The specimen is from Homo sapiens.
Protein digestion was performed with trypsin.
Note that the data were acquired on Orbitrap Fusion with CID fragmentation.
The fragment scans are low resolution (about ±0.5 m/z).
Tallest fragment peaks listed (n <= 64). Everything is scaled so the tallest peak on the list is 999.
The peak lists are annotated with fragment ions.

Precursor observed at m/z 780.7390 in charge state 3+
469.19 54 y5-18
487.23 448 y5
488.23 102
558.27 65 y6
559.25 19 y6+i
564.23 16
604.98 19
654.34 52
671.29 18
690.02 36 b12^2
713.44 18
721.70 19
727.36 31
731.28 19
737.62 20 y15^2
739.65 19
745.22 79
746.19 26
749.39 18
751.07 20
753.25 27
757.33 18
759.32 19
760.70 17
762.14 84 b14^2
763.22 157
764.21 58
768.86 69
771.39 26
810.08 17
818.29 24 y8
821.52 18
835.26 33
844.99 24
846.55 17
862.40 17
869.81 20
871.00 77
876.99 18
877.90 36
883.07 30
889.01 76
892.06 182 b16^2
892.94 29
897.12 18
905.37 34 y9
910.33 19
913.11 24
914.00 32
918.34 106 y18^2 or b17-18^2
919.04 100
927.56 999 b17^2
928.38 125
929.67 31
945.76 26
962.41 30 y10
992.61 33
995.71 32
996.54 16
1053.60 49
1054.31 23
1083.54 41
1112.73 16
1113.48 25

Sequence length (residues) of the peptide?
Length: 22 residues.

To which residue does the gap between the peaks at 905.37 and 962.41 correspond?
The step is 57.04; glycine (G) has residue mass 57.02 and matches it.

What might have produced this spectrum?
* RYADTLFDILVAGSM(ox)LAPGGTR (0.99)

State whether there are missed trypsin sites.
The missed-cleavage count is 1, with no cut after R1.

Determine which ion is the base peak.
The annotation at m/z 927.56 is b17^2, which stands for the first 17 residues (RYADTLFDILVAGSMLA), charge 2+.

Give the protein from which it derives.
eIF5-mimic protein 1 (BZW2, Q9Y6E2), residues 63 to 84.